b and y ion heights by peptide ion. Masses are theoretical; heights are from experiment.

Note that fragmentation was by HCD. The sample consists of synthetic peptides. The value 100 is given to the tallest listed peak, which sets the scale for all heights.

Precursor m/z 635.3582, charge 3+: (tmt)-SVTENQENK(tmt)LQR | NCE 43
1387.749,2 y9
1258.707,3 y8
1144.664,2 y7
1131.548,4 b8
1017.505,4 b7
1016.605,4 y6
888.462,7 b6
887.562,6 y5
865.478,15 b11++
801.449,3 b10++
794.436,6 y11++
760.404,18 b5
744.907,20 b9++
694.378,4 y9++
646.361,33 b4
629.857,11 y8++
572.835,4 y7++
517.318,38 b3
508.806,4 y6++
444.285,25 y5++
416.271,63 b2
387.263,7 y4++
317.202,62 b1
303.178,19 y2
175.119,100 y1

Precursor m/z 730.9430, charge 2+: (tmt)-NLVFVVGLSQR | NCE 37
1286.767,15 b10
1158.708,7 b9
1117.673,47 y10
1071.676,14 b8
1004.589,62 y9
958.592,48 b7
905.520,91 y8
901.571,36 b6
802.502,79 b5
758.452,74 y7
659.383,33 y6
560.315,31 y5
556.366,90 b3
503.294,23 y4
457.297,91 b2
390.210,8 y3
344.213,100 b1
303.178,11 y2
175.119,67 y1

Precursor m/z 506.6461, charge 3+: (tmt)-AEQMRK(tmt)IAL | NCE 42
845.450,33 b5
689.349,29 b4
673.481,16 y4
658.400,6 b7++
609.366,19 y8++
601.858,9 b6++
558.308,100 b3
544.844,28 y7++
480.815,6 y6++
430.250,92 b2
423.229,29 b5++
301.207,40 b1
203.139,20 y2
132.102,21 y1

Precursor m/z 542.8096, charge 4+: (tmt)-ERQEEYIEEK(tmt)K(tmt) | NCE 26
827.459,15 y9++
763.429,23 y8++
718.349,15 b9++
698.908,46 y7++
653.827,31 b8++
634.387,100 y6++
604.009,15 y10+++
589.306,15 b7++
552.855,69 y5++
532.764,15 b6++
496.313,69 y4++
451.232,62 b5++
431.792,38 y3++
386.711,54 b4++
376.276,15 y1
367.270,23 y2++
322.190,15 b3++
258.161,23 b2++

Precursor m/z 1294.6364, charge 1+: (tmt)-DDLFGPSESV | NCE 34
1177.557,3 b9
1090.525,6 b8
961.483,5 b7
874.451,2 b6
777.398,28 b5
722.336,1 y7
720.377,41 b4
575.267,2 y6
573.308,51 b3
518.246,5 y5
460.224,100 b2
345.197,14 b1

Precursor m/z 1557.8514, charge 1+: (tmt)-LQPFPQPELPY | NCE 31
1376.778,1 b10
1279.725,43 b9
1215.604,3 y10
1166.641,45 b8
1087.546,18 y9
1037.598,1 b7
990.493,3 y8
940.545,79 b6
843.425,16 y7
812.487,6 b5
715.434,100 b4
618.313,19 y5
568.366,12 b3
471.313,87 b2
392.218,4 y3
343.254,21 b1
279.134,11 y2

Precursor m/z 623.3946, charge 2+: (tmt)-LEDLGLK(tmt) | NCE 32
903.535,45 y6
870.513,20 b6
774.492,32 y5
757.429,23 b5
700.408,20 b4
659.465,80 y4
587.324,100 b3
546.381,32 y3
489.360,15 y2
472.297,49 b2
376.276,47 y1
343.254,38 b1